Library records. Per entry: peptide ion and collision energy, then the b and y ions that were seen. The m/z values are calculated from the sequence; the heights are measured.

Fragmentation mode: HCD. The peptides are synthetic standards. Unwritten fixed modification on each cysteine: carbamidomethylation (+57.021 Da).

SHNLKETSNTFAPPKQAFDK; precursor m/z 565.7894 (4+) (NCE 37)
147.113 292 y1
225.098 999 b2
262.140 230 y2
339.141 421 b3
355.185 32 b6^2+
405.709 42 b7^2+
409.208 130 y3
417.224 187 y11^3+
417.229 187 y7^2+
449.225 40 b8^2+
452.225 293 b4
465.756 725 y8^2+
480.245 190 y4
501.274 85 y9^2+
506.246 79 b9^2+
556.770 219 b10^2+
580.320 54 b5
608.304 297 y5
625.332 78 y11^2+
630.304 59 b11^2+
665.823 65 b12^2+
705.348 103 b19^3+
714.349 33 b13^2+
725.870 35 y13^2+
736.399 162 y6
810.410 39 b7
833.452 568 y7
930.504 687 y8
1001.541 107 y9
1011.485 25 b9
1330.639 27 b12

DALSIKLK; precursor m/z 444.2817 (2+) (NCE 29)
147.113 86 y1
187.071 477 b2
260.197 101 y2
294.708 24 y5^2+
300.155 86 b3
351.250 252 y6^2+
386.768 68 y7^2+
387.187 42 b4
388.292 139 y3
501.376 185 y4
588.408 999 y5
701.492 488 y6
741.451 33 b7
772.529 13 y7

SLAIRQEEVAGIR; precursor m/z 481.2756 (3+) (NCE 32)
175.119 44 y1
201.123 108 b2
208.634 2 y4^2+
258.169 2 y5^2+
271.176 6 b5^2+
272.160 18 b3
288.203 6 y2
345.224 36 y3
399.727 2 b7^2+
416.262 82 y4
515.330 58 y5
529.291 53 y9^2+
541.346 4 b5
577.812 3 b11^2+
585.833 139 y10^2+
621.352 999 y11^2+
634.354 1 b12^2+
644.373 29 y6
669.404 6 b6
677.894 27 y12^2+
773.415 13 y7
798.447 12 b7
901.474 23 y8
927.489 29 b8
1026.558 1 b9